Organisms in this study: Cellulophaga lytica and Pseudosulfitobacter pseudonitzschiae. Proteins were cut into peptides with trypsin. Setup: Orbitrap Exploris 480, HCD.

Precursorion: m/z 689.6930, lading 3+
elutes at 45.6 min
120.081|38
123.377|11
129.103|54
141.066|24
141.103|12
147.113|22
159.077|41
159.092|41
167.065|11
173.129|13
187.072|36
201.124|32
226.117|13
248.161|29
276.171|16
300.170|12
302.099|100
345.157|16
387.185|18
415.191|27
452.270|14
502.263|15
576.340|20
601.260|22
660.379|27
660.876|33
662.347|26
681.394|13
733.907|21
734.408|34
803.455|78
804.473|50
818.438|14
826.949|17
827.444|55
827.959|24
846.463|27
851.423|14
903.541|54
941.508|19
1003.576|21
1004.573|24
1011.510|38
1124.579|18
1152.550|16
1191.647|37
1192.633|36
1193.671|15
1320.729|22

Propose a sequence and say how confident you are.
ADDLWFKGMSLLNNTITK - confident, 99%

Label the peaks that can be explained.
147.113	y1+ +K
248.161	y2+ +T
576.340	y5+ +NTI
803.455	y7+ +LN
1003.576	y9+ +SL
1191.647	y11+ +GM
660.379	y12++ +K
733.907	y13++ +F
826.949	y14++ +W
187.072	b2+ +AD
302.099	b3+ +D
601.260	b5+ +LW
129.103	y1-H2O+
818.438	y14-NH3++
159.077	a2+
173.129	internal SL-CO
201.124	internal SL
276.171	internal FK
300.170	internal LW
120.081	immonium F
159.092	immonium W
660.876	y12++ isotope
734.408	y13++ isotope
1004.573	y9+ isotope

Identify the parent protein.
Zn-dependent alcohol dehydrogenase, class III (Celly_0080, F0RFH3, Cellulophaga lytica), residues 209 to 226.

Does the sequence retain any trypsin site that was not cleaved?
Uncut after K7; total 1.